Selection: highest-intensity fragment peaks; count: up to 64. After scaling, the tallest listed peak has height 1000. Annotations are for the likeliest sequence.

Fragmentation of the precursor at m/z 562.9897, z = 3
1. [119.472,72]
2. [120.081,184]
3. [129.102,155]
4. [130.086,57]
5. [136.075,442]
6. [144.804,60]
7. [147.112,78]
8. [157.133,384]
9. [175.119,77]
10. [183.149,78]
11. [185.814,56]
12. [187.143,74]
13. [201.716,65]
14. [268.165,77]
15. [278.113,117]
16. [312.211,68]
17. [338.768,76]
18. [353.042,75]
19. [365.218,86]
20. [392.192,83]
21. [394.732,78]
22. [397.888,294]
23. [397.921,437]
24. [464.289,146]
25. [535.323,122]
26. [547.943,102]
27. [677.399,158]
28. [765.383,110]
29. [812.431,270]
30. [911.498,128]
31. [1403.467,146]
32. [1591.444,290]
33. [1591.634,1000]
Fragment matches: 120.08 -> imm F; 129.10 -> y1-H2O; 130.09 -> y1-NH3; 136.08 -> imm Y; 147.11 -> y1; 157.13 -> a2; 268.17 -> y4^2+; 365.22 -> internal PPIG; 464.29 -> internal PPIGV; 535.32 -> y4; 677.40 -> b7; 812.43 -> y6; 911.50 -> y7
Sequence: AIQPPIGVVYNFLQK (prob. 0.90)
Modified residues: none
Formula: C81H127N19O20
Calculated monoisotopic mass: 1685.9505 Da
Share of listed intensity explained: 41%
Bonds covered: 5 of 14
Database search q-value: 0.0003
Source protein: Small nuclear ribonucleoprotein E (A0A3Q0KUZ7)
Location: 11-25
Taxon: Schistosoma mansoni

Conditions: The material is from Schistosoma mansoni. The sample: material: esophageal fragment of adult worm; time: adult, 45 days after mouse infection. The proteins were cleaved with trypsin. Data were collected on Q Exactive HF.